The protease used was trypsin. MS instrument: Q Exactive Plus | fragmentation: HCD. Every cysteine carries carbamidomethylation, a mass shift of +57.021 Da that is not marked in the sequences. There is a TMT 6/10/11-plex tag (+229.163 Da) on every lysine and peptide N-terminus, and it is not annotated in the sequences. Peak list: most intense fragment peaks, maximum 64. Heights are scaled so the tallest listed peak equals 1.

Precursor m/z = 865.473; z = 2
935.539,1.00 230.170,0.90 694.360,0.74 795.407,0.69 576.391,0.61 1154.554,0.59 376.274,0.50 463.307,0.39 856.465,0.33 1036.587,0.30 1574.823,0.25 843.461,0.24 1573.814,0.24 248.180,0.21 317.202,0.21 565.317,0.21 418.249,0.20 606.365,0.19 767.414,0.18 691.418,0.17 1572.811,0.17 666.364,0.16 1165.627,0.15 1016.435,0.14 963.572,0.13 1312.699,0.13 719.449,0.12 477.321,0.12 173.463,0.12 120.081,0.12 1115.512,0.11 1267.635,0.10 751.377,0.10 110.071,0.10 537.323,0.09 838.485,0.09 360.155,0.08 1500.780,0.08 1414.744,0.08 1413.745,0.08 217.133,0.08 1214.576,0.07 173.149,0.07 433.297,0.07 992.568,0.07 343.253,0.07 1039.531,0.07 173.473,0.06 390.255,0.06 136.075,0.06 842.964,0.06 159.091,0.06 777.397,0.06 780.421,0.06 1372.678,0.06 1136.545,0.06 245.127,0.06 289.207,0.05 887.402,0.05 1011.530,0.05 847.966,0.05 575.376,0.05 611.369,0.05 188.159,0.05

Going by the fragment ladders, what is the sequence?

The 2+ precursor at m/z 865.473 corresponds to a neutral mass of 1728.931 Da.

For the y series, read from the C-terminus and start from water plus a proton (19.018):
y1 376.274: +357.256 = K(+229.16)
y2 463.307: +87.033 = S
y3 576.391: +113.084 = L/I
y4 691.418: +115.027 = D
y5 838.485: +147.067 = F
y6 935.539: +97.054 = P
y7 1036.587: +101.048 = T
y8 1165.627: +129.040 = E
y9 1312.699: +147.072 = F
y10 1413.745: +101.046 = T
From the end of the y ladder to the whole peptide (MH+): 316.19 = S with the terminal +229.16

b fragments, read from the N-terminus, starting with one proton (1.007):
b1 317.202: +316.195 = S with the terminal +229.16
b2 418.249: +101.047 = T
b3 565.317: +147.068 = F
b4 694.360: +129.043 = E
b5 795.407: +101.047 = T
b7 1039.531: +244.124 = tentatively F + P, or L/I + M, order unknown
b8 1154.554: +115.023 = D
b9 1267.635: +113.081 = L/I
What remains between the final b ion and the whole peptide (MH+, less water)? 444.29 = tentatively K(+229.16) + S, order unknown

The matched peptide is STFETPFDISK, calculated mass 1728.934 Da. Telling L from I takes more than these masses.

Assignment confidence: confident, 99%
Fragment assignments: immonium F at 120.081; int PF-CO at 217.133; intact tag at 230.170; int PF at 245.127; a1 at 289.207; b1 at 317.202; int PFD at 360.155; y1 at 376.274; a2 at 390.255; b2 at 418.249; y2 at 463.307; a3 at 537.323; b3 at 565.317; y3 at 576.391; a4 at 666.364; y4 at 691.418; b4 at 694.360; a5 at 767.414; b5-H2O at 777.397; b5 at 795.407; y5 at 838.485; p-H2O++ at 856.465; y6 at 935.539; a7 at 1011.530; y7 at 1036.587; b7 at 1039.531; b8-H2O at 1136.545; b8 at 1154.554; y8 at 1165.627; b9 at 1267.635; y9 at 1312.699; y10 at 1413.745; y10 13C at 1414.744